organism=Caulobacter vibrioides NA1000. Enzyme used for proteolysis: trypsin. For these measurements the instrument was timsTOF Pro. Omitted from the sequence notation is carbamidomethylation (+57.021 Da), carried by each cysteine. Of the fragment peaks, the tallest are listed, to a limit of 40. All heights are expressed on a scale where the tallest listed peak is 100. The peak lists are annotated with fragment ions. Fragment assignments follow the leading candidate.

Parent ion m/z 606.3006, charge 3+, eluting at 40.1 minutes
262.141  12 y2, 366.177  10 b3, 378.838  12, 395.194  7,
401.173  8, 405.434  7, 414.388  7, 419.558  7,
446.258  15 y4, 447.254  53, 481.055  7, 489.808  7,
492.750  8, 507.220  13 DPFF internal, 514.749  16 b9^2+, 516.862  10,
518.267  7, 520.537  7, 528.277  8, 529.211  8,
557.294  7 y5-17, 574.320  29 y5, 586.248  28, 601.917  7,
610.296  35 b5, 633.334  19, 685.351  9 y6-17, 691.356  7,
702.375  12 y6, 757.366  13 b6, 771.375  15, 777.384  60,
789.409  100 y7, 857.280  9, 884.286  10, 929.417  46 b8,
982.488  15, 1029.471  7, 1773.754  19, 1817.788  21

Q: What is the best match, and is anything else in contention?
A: {"LHDPFFDGVSQQLADK": 0.99}

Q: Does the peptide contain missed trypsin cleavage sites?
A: It has none.

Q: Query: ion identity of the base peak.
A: The signal at m/z 789.409 is annotated y7: the last 7 residues (SQQLADK), charge 1+.

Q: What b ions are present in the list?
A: b3, b5, b6, b8 and b9.